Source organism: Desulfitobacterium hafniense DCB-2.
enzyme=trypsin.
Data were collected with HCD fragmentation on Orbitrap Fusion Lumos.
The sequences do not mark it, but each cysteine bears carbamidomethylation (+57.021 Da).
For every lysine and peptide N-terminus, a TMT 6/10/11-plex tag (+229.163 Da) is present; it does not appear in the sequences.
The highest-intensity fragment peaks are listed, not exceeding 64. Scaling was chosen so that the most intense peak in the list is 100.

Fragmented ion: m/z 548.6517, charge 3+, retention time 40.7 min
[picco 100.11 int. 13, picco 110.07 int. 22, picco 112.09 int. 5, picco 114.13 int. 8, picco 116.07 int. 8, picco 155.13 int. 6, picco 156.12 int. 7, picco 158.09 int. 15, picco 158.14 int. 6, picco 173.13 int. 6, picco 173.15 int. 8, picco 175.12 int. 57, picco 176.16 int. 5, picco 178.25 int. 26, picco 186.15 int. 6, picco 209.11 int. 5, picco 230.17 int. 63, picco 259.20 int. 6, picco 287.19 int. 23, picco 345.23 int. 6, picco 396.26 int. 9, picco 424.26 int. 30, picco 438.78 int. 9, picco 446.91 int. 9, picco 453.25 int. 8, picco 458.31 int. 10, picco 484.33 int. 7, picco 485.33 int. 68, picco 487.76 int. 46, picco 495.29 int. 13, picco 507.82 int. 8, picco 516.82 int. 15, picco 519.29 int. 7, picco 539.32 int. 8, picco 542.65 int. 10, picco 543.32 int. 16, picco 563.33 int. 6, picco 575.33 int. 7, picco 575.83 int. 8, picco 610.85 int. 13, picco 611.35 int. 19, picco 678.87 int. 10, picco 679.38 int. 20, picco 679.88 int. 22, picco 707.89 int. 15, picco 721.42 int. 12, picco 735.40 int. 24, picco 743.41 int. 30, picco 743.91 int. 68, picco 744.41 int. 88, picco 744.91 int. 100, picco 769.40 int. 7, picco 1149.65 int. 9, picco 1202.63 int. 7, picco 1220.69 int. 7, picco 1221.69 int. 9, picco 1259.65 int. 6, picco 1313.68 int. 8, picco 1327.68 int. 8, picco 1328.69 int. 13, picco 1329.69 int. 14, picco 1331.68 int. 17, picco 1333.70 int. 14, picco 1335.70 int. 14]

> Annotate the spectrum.
Imm-H	110.07
Imm-R-NH3	112.09
y1-NH3	158.09
y1	175.12
tag ion	230.17
a1	259.20
b1	287.19
y3	345.23
a2	396.26
b2	424.26
y6++	438.78
y11+++	453.25
b3	495.29
y5	519.29
parent-H2O+++	542.65
b7++	563.33
y9++	575.33
y9++ iso1	575.83
y10++	610.85
b10++	678.87
y11++	679.38
y11++ iso1	679.88
y9	1149.65
y10	1220.69
y10 iso1	1221.69

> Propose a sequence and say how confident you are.
GHAGSEKSSGLR
Probability correct: 99%
Alternative assignments: nothing close